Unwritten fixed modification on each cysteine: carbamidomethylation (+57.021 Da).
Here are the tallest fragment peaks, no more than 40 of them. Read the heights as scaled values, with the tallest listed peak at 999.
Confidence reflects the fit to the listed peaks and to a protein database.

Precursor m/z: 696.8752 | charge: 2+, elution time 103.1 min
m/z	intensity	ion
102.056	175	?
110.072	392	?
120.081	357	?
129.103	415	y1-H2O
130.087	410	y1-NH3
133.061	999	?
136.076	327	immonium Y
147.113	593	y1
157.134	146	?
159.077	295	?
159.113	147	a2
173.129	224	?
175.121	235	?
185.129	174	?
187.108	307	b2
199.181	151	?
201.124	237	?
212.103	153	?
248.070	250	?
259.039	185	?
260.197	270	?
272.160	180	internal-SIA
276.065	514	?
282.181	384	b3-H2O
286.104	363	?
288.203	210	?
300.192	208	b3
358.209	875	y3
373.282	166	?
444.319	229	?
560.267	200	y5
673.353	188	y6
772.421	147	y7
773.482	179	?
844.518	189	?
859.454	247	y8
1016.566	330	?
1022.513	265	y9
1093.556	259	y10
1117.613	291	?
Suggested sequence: VSIAYSVLSDPNK, 0.99
Explained intensity: 43% | Backbone bonds with an ion: 9 of 12 | Protein: J domain-containing protein (dnj-16, C1P627) | Species: Caenorhabditis elegans | Neutral mass: 1391.736 Da | Residues whose order the peaks leave open: V1-S2, S9-D10, P11-N12
Further peaks fit a co-eluting peptide: DCTGDASEIALLK, 2+, precursor 696.84. Ions: y2 260.20 | b2 276.07 | y3 373.28 | y4 444.32 | y7 773.48 | y8 844.52 | y10 1016.57 | y11 1117.61

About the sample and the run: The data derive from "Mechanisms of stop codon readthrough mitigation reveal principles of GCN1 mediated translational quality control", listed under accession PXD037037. The study covers Caenorhabditis elegans and Homo sapiens. Proteolysis was carried out with trypsin. Which instrument and fragmentation? Q Exactive HF and HCD.